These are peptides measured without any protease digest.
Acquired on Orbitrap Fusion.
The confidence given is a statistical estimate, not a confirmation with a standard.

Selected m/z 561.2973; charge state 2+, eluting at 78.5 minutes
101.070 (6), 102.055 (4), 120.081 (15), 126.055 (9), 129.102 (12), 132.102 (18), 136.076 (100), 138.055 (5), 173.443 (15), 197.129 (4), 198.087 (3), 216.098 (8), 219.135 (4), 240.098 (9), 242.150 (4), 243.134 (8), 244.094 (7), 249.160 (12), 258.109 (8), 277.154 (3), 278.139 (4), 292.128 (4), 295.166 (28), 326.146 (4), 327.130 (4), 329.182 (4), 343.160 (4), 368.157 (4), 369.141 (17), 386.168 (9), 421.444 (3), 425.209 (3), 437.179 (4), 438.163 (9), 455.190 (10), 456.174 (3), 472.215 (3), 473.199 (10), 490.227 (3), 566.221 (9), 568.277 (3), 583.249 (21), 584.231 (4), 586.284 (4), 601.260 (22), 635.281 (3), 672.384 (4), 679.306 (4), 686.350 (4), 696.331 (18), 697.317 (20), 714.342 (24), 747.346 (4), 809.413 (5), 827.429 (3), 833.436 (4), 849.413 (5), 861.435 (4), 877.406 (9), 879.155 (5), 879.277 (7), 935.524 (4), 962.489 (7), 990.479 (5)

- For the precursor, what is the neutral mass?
  Mass (neutral) 1120.580 Da, computed as (m/z − 1.00728) × 2.

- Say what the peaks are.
  132.102 (y1) | 295.166 (y2) | 258.109 (b2) | 386.168 (b3) | 473.199 (b4) | 601.260 (b5) | 714.342 (b6) | 827.429 (b7) | 277.154 (y2-H2O) | 240.098 (b2-H2O) | 368.157 (b3-H2O) | 369.141 (b3-NH3) | 455.190 (b4-H2O) | 456.174 (b4-NH3) | 583.249 (b5-H2O) | 584.231 (b5-NH3) | 696.331 (b6-H2O) | 697.317 (b6-NH3) | 809.413 (b7-H2O) | 101.070 (a1) | 686.350 (a6) | 198.087 (internal QS-H2O) | 216.098 (internal QS) | 242.150 (internal QL) | 329.182 (internal SQL) | 102.055 (immonium E) | 136.076 (immonium Y)

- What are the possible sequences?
  QEQSQLLYL (prob. 0.99)

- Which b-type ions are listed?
  b2, b3, b4, b5, b6 and b7.

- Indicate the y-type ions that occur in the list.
  y1 and y2.